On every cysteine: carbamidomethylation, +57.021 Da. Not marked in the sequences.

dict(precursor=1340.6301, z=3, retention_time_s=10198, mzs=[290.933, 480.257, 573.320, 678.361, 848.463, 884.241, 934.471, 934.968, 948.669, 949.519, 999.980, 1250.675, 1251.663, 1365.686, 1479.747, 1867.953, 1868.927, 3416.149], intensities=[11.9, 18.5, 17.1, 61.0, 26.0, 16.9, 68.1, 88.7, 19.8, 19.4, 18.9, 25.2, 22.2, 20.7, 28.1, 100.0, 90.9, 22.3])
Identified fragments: y(18)+ (1867.953); y(18)++ isotope (934.968); y(18)++ (934.471); y(6)+ (678.361); y(14)+ (1479.747); y(8)+ (848.463); y(12)+ (1250.675); y(13)+ (1365.686); y(9)+ (949.519); y(19)++ (999.980); y(5)-H2O+ (573.320)
Call: DNTPCLEDLNGFQELFQMPGYANDSLTTGISTMLAR 60%
Observed mass: 4018.868 Da

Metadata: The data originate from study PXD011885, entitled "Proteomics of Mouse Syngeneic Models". Sample source (organism): Mus musculus. Conditions of this sample: strain: EL4; tumor type: T cell lymphoma; extract: membrane-enriched fraction. Cleavage enzyme: trypsin. Fragment spectra were generated by HCD and measured on Q Exactive.